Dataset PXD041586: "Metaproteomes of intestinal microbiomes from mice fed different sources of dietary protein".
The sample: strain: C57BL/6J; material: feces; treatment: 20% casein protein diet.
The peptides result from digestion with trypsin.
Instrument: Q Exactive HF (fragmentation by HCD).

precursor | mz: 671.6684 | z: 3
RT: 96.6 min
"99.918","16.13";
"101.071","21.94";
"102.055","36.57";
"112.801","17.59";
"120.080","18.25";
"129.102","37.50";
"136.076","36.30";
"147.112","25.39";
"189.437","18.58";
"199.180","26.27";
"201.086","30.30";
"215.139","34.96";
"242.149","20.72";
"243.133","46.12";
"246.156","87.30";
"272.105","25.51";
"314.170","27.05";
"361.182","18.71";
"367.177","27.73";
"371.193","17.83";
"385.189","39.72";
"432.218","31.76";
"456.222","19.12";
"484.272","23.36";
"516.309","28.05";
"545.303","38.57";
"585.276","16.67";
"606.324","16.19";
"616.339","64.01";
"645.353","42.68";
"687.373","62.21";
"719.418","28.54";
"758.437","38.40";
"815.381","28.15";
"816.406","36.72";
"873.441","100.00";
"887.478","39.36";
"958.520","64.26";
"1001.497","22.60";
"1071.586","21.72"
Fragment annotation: 101.071 Q immonium; 102.055 E immonium; 201.086 EA internal; 215.139 a2; 242.149 AAV internal; 243.133 b2; 246.156 y2; 314.170 b3; 361.182 y3; 371.193 EAAV internal; 432.218 y4; 484.272 b5; 545.303 y5; 616.339 y6; 687.373 y7; 873.441 y9; 1001.497 y10
Best match: LEAAVAEAEQQGEAALADAR
Match confidence: 99%
Formula: C83H137N25O33
Monoisotopic mass: 2011.9811 Da
Mass error: +1.1 ppm
Explained intensity: 51%
Bonds covered: 11 of 19
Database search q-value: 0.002
Neutral mass: 2011.983 Da
Residues whose order the peaks leave open: L1-E2, A4-V5, A6-Q10, G12-E13, A19-R20